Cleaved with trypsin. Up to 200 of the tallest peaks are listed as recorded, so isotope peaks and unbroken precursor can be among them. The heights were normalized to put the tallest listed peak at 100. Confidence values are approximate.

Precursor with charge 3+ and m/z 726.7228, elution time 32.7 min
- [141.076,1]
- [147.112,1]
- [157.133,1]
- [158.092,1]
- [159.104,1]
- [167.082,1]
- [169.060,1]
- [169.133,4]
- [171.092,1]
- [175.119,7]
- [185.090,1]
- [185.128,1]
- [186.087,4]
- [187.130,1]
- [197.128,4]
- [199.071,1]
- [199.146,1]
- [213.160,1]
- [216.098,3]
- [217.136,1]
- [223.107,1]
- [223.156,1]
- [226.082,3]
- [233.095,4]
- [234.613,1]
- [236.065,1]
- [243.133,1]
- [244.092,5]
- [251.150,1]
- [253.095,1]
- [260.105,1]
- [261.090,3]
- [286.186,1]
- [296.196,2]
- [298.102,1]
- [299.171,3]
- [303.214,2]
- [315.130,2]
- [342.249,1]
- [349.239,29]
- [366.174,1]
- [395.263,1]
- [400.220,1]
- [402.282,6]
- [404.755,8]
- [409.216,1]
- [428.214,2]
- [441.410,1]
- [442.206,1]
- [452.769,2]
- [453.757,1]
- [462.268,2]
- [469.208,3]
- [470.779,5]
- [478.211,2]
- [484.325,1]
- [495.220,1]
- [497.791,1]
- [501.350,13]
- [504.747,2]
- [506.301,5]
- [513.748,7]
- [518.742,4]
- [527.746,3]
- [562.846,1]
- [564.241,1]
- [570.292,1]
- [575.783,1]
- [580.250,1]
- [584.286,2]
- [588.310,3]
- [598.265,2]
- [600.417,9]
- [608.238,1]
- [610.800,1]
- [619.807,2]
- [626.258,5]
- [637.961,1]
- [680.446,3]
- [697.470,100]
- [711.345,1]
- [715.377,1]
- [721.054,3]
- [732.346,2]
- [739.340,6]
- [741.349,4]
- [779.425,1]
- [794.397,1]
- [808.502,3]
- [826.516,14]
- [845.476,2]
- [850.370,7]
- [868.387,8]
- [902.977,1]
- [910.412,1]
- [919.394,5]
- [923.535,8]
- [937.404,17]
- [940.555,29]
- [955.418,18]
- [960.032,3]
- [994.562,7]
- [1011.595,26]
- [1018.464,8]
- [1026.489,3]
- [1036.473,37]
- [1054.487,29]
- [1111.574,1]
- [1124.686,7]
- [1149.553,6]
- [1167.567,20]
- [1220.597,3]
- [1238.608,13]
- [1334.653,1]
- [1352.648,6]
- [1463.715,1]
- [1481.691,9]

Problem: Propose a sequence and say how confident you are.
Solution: EMLDHLESVLANEPVVVKR
Posterior probability: 0.99

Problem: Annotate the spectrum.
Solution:
  157.133 internal LA-CO
  158.092 y1-NH3
  169.133 internal PV-CO
  175.119 y1
  185.128 internal LA
  186.087 internal AN
  197.128 internal PV
  199.146 internal VV
  213.160 internal VL
  216.098 internal NE-CO
  223.156 internal HL-CO
  226.082 internal NE-H2O
  233.095 a2
  243.133 internal LE
  244.092 internal NE
  251.150 internal HL
  253.095 internal DH
  261.090 b2
  286.186 y2-NH3
  296.196 internal PVV
  299.171 internal LAN
  303.214 y2
  315.130 internal ANE
  349.239 y6++
  366.174 internal LDH
  395.263 internal PVVV
  402.282 y3
  404.755 y7-H2O++
  428.214 internal LANE
  462.268 y8-NH3++
  469.208 b8-H2O++
  470.779 y8++
  478.211 b8++
  484.325 y4-NH3
  495.220 internal DHLE
  497.791 y9-NH3++
  501.350 y4
  506.301 y9++
  518.742 b9-H2O++
  527.746 b9++
  562.846 y10++
  584.286 b10++
  598.265 a5
  600.417 y5
  610.800 b11-H2O++
  619.807 b11++
  626.258 b5
  680.446 y6-NH3
  697.470 y6
  711.345 a6
  721.054 p-NH3+++
  732.346 b13-H2O++
  739.340 b6
  741.349 b13++
  808.502 y7-H2O
  826.516 y7
  845.476 y15++
  850.370 b7-H2O
  868.387 b7
  923.535 y8-NH3
  937.404 b8-H2O
  940.555 y8
  955.418 b8
  994.562 y9-NH3
  1011.595 y9
  1026.489 a9
  1036.473 b9-H2O
  1054.487 b9
  1124.686 y10
  1149.553 b10-H2O
  1167.567 b10
  1220.597 b11-H2O
  1238.608 b11
  1352.648 b12
  1481.691 b13

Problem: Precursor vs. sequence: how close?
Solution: Theoretical m/z = 726.7244, thus error = -2.2 ppm.

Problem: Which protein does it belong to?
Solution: Probable alpha,alpha-trehalose-phosphate synthase [UDP-forming] 8 (TPS8, Q0WUI9), residues 721 to 739 (shared; other genes: 3).